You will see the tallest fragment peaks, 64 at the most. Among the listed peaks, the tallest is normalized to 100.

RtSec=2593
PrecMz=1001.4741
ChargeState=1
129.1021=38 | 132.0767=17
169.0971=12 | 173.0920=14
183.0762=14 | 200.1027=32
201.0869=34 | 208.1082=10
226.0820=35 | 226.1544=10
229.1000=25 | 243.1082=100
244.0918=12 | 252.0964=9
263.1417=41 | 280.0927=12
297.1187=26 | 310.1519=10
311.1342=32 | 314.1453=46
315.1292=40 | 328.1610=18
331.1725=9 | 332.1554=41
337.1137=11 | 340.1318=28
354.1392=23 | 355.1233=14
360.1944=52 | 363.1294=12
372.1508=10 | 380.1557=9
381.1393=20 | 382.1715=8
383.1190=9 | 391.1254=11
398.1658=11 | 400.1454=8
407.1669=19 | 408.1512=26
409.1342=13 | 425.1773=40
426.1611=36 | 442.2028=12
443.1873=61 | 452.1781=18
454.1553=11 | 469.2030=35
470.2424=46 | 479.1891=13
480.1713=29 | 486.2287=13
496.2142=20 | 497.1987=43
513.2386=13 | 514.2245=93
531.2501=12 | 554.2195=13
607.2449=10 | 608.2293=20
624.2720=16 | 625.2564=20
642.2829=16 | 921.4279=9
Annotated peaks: 263.1417 -> y2 +ML, 360.1944 -> y3 +P, 201.0869 -> b2 +AE, 315.1292 -> b3 +N, 443.1873 -> b4 +Q, 514.2245 -> b5 +A, 642.2829 -> b6 +Q, 470.2424 -> y4-H2O, 425.1773 -> b4-H2O, 426.1611 -> b4-NH3, 496.2142 -> b5-H2O, 497.1987 -> b5-NH3, 624.2720 -> b6-H2O, 625.2564 -> b6-NH3, 173.0920 -> a2, 486.2287 -> a5, 314.1453 -> int NQA, 328.1610 -> int QAQ, 354.1392 -> int ENQ-H2O, 372.1508 -> int ENQ, 442.2028 -> int NQAQ
Suggested sequence: AENQAQPML - 99%
Mods: none
Mass error: +2.0 ppm
Explained intensity: 46%
Bonds covered: 6 of 8
Organism: Homo sapiens
Observed mass: 1000.467 Da
Residues whose order the peaks leave open: A1-E2, M8-L9

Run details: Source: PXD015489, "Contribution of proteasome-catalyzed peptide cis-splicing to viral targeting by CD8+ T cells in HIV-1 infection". The sample comes from Homo sapiens. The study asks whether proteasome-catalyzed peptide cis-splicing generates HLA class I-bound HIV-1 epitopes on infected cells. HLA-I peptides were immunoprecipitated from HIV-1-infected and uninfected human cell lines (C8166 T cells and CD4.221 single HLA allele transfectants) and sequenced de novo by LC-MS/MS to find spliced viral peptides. Experimental condition: strain: C8166; material: T cell line cells; treatment: uninfected; extract: HLA class I-bound peptides (W6/32 immunoprecipitation). Digestion: none; peptides measured without protease treatment. Instrument = Orbitrap Fusion Lumos.